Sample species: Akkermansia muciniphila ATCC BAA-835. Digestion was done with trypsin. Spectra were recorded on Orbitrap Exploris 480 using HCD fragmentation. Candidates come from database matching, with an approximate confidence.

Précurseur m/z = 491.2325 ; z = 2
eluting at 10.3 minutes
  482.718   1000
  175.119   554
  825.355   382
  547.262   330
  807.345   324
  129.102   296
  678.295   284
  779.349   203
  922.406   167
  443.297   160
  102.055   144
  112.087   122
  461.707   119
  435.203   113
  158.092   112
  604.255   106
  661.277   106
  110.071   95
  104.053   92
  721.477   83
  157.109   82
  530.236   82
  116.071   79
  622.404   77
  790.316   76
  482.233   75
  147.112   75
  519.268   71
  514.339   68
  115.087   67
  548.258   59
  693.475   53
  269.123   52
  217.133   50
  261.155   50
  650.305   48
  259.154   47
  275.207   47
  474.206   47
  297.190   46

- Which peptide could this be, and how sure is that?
  RFNEMER
Chance of being right: 99%

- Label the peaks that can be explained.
  102.06: E immonium; 104.05: M immonium; 112.09: R-NH3 immonium; 157.11: y1-H2O; 158.09: y1-NH3; 175.12: y1; 435.20: y3; 482.72: precursor-NH3(2+); 519.27: a4; 530.24: b4-NH3; 547.26: b4; 661.28: b5-NH3; 779.35: a6; 790.32: b6-NH3; 807.35: b6; 825.36: y6

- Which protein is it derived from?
  MazG family protein (Amuc_0571, B2UPD1), residues 235 to 241.